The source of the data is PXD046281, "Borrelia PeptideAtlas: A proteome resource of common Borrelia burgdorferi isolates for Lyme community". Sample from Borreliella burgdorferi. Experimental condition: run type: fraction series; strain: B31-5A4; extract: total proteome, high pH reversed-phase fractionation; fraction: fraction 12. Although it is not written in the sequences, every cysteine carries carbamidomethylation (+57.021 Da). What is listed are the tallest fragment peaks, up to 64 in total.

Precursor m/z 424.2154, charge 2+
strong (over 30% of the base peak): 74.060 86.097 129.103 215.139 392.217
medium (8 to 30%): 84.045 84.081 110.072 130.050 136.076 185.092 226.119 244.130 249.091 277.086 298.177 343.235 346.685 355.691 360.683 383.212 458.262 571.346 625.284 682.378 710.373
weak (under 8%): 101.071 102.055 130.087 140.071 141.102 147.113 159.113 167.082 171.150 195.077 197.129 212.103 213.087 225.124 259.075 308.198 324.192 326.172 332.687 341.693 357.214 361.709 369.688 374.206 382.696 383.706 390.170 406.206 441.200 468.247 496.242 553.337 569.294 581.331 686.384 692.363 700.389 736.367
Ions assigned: none
Peptide call: no confident match